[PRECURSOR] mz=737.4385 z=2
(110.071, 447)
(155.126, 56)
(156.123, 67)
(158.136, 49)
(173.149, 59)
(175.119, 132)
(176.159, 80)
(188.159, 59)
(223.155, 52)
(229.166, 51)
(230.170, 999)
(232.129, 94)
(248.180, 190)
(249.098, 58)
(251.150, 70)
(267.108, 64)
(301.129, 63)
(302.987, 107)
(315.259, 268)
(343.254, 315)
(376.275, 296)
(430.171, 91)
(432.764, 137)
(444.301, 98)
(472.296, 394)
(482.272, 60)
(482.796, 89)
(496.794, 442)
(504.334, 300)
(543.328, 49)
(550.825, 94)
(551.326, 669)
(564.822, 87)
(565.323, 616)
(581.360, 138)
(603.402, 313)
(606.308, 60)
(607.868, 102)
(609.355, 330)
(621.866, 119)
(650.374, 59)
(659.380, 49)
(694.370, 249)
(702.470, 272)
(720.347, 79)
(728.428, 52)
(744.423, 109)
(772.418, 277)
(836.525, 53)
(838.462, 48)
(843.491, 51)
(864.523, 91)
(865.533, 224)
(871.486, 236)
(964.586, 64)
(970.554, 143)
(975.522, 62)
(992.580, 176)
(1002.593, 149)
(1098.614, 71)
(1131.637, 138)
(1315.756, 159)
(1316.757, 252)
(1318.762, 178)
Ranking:
1. [TMT6plex]-IEHYVVQK[TMT6plex] 0.99
Calculated mass: 1472.8757 Da | Intensity explained: 53% | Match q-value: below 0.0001 | Protein: Titin (TTN, A0A5F5PKC5) | Location: 22477-22484 | Taxon: Equus caballus | Residues whose order the peaks leave open: none
Matched peaks:
m/z 230.17: intact tag
m/z 110.07: imm H
m/z 472.30: b2
m/z 609.36: b3
m/z 343.25: b1
m/z 603.40: y3
m/z 504.33: y2
m/z 376.28: y1
m/z 772.42: b4
m/z 702.47: y4
m/z 315.26: a1
m/z 871.49: b5
m/z 865.53: y5
m/z 1002.59: y6
m/z 970.55: b6
m/z 581.36: a3
m/z 1131.64: y7
m/z 744.42: a4
m/z 444.30: a2
m/z 430.17: int. EHY
m/z 1098.61: b7
m/z 267.11: int. EH
m/z 301.13: int. HY
m/z 249.10: int. EH-H2O
m/z 843.49: a5

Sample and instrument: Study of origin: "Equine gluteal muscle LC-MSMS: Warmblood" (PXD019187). Sample species: Equus caballus. The study asks which molecular changes drive myofibrillar myopathy (MFM) in Warmblood horses. Gluteus medius biopsies from 5 MFM and 4 control Warmblood horses were profiled by TMT10 quantitative proteomics alongside a separate mRNA-seq dataset. Sample details: strain: Warmblood; material: gluteus medius muscle; mixed groups: myofibrillar myopathy and control horses in one TMT10 set; extract: RIPA buffer protein extract, tryptic peptides. Digestion enzyme: trypsin. The peptides were measured on Q Exactive HF.